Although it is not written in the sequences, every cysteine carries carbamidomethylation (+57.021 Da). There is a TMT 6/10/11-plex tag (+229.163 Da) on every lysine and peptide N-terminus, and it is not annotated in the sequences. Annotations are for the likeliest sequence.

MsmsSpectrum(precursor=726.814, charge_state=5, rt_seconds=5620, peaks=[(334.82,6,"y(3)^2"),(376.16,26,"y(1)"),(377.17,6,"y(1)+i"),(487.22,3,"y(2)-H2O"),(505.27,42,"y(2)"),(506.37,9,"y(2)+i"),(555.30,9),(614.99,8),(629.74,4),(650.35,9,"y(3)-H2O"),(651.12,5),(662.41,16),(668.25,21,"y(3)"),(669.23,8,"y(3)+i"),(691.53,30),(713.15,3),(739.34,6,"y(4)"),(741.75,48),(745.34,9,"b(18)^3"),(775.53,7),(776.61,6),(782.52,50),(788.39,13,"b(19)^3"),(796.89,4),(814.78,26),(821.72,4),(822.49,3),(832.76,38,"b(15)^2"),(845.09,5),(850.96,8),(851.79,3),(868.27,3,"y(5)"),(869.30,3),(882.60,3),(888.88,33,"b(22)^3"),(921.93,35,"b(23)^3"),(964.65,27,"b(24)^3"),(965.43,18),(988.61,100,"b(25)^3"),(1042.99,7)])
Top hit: AALVGGTTMIIGHVLPDKETSLVEAYEK (0.90)
PTMs: only the fixed ones
Elemental formula: C155[13C]12H276N35[15N]3O48S
Monoisotopic mass: 3629.0359 Da
Matched intensity: 59%
Protein: Dihydropyrimidinase-related protein 5 (Dpysl5, Q9EQF6)
Protein positions: 88-115
Precursor neutral mass: 3629.034 Da
Order not shown by the fragments: A1-L15, P16-K18, T20-L22

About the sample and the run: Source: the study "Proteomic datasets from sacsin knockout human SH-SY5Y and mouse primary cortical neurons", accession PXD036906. Taxonomy: Mus musculus. The sample was digested using trypsin. MS2 fragmentation method: CID. Expect fragment mass errors of up to 0.5 m/z.